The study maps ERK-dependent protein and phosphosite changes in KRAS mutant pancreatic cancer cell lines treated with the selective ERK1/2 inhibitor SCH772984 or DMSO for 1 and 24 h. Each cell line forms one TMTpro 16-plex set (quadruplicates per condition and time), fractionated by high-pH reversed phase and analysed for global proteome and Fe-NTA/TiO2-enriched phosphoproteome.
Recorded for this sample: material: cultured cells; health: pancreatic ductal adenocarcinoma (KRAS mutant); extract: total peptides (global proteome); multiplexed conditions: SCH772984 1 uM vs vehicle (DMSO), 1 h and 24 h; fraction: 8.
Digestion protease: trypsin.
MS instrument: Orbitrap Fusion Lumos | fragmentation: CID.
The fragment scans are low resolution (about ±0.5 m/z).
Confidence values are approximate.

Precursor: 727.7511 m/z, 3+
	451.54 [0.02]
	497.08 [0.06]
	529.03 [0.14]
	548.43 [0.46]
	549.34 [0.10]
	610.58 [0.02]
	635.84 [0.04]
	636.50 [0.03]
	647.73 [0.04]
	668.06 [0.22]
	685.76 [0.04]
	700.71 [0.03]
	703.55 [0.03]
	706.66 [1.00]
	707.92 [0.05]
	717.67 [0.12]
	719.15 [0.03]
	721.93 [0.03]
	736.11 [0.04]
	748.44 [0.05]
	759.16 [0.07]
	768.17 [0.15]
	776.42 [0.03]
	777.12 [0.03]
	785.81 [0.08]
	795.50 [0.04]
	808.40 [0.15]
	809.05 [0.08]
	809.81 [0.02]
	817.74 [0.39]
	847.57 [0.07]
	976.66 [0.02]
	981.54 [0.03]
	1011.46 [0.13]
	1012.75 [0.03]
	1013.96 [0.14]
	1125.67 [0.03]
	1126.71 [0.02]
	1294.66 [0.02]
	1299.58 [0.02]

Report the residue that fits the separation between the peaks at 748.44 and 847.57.
The difference is 99.13, which corresponds to valine (V), residue mass 99.07.

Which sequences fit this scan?
[+304.2071]-M[+15.9949]K[+304.2071]GDYDVTVPK[+304.2071] (prob. 99%)

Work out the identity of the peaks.
548.43,y2
817.74,b9²⁺
668.06,b6²⁺
768.17,b8²⁺
808.40,b9-H2O²⁺
529.03,b4²⁺
717.67,b7²⁺
549.34,y2 iso1
847.57,y5
748.44,y4
1125.67,y7
1126.71,y7 iso1
610.58,b5²⁺

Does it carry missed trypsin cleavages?
1, after K2.

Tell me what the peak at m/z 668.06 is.
mz=668.06; ion=b6²⁺; description=the first 6 residues (MKGDYD), charge 2+

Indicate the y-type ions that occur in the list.
y2, y4, y5 and y7.

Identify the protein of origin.
Neuroblast differentiation-associated protein AHNAK (AHNAK, Q09666), residues 1465 to 1475.